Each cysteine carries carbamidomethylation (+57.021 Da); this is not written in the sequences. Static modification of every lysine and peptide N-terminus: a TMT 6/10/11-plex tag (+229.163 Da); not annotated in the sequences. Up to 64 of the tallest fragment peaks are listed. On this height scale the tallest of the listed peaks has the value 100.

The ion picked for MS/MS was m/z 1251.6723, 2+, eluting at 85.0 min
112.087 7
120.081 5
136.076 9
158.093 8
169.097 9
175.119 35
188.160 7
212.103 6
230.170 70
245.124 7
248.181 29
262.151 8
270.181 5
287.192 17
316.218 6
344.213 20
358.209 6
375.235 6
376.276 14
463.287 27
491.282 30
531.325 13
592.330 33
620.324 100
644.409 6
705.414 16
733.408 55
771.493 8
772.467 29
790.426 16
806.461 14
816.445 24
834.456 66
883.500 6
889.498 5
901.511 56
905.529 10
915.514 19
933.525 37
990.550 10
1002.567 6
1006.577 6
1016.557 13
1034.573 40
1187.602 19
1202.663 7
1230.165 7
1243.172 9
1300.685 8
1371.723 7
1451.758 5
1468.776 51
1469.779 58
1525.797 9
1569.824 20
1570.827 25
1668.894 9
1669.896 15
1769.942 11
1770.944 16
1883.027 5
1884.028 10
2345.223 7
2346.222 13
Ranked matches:
#1 GGFELTVTPAIGNDEGALGVISR (almost certain, 99%)
Calculated monoisotopic mass: 2501.3329 Da
Observed mass: 2501.330 Da
Peaks accounted for:
112.087: imm(R-NH3)
120.081: imm(F)
158.093: y1-NH3
169.097: internal-PA
175.119: y1
230.170: intact tag
245.124: y2-NH3
262.151: y2
270.181: internal-LGV
287.192: b1
316.218: a2
344.213: b2
358.209: y3-NH3
375.235: y3
463.287: a3
491.282: b3
531.325: y5
592.330: a4
620.324: b4
644.409: y6
705.414: a5
733.408: b5
772.467: y8
806.461: a6
816.445: b6-H2O
834.456: b6
883.500: y9-H2O
901.511: y9
905.529: a7
915.514: b7-H2O
933.525: b7
1006.577: a8
1034.573: b8
1187.602: y12
1202.663: b10
1300.685: y13
1371.723: y14
1451.758: y15-NH3
1468.776: y15
1469.779: b13-NH3
1569.824: y16
1570.827: y16 M+1
1668.894: y17
1669.896: y17 M+1
1769.942: y18
1770.944: y18 M+1
1883.027: y19
1884.028: y19 M+1

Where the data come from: Organism: Synechococcus elongatus PCC 7942 = FACHB-805. Conditions of this sample: strain: PCC 7942. Protease: trypsin. Spectrometer: Q Exactive HF.